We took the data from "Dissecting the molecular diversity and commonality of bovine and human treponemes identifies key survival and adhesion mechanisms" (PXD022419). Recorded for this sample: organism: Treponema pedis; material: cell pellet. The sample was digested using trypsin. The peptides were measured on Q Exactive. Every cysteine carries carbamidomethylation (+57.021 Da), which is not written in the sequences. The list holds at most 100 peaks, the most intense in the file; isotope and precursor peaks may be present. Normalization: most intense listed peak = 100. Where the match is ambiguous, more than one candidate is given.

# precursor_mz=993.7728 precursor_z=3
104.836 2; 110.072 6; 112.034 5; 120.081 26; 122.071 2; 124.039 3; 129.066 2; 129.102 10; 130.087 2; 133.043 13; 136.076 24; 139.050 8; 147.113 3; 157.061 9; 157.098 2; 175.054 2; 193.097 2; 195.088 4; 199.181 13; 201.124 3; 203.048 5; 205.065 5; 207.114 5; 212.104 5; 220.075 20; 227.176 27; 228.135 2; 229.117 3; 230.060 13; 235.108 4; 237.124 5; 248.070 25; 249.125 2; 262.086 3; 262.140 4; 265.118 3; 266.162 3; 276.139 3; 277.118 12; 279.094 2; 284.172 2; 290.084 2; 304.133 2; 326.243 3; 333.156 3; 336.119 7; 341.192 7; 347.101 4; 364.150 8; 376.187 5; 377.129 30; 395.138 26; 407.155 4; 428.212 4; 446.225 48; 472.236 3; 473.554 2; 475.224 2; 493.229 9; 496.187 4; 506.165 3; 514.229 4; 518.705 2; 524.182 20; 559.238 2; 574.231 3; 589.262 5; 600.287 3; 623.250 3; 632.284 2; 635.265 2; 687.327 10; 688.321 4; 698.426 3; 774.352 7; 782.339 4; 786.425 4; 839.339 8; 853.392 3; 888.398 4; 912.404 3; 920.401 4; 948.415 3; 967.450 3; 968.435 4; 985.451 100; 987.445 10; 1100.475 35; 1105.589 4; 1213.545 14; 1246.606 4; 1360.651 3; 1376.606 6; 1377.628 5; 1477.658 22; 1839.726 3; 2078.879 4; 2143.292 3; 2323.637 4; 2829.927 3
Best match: CSFEVAGYDLGM[Oxidation]GVTYLDPNSSQMGHK [99%]
PTMs: oxidation on M12
Elemental formula: C127H191N33O44S3
Calculated mass: 2978.2885 Da
Matched intensity: 69%
Source protein: Ornithine carbamoyltransferase (argF, S6A930)
Annotated peaks:
  147.113 y1 +K
  284.172 y2 +H
  341.192 y3 +G
  472.236 y4 +M
  600.287 y5 +Q
  687.327 y6 +S
  774.352 y7 +S
  888.398 y8 +N
  985.451 y9 +P
  493.229 y9^2
  1100.475 y10 +D
  1213.545 y11 +L
  1376.606 y12 +Y
  1477.658 y13 +T
  248.070 b2 +CS
  395.138 b3 +F
  524.182 b4 +E
  623.250 b5 +V
  129.102 y1-18
  130.087 y1-17
  266.162 y2-18
  967.450 y9-18
  968.435 y9-17
  230.060 b2-18
  377.129 b3-18
  506.165 b4-18
  133.043 a1
  220.075 a2
  496.187 a4
  129.066 internal AG
  157.098 internal GV
  195.088 internal GH
  201.124 internal VT
  205.065 internal GM[Oxidation]
  207.114 internal SF-28
  212.104 internal PN
  228.135 internal VAG
  229.117 internal EV
  235.108 internal SF
  237.124 internal TY-28
  249.125 internal FE-28
  262.086 internal GM[Oxidation]G
  265.118 internal TY
  277.118 internal FE
  304.133 internal M[Oxidation]GV
  336.119 internal GYD
  364.150 internal SFE
  376.187 internal FEV
  407.155 internal AGYD
  514.229 internal PNSSQ
  110.072 imm H
  120.081 imm F
  136.076 imm Y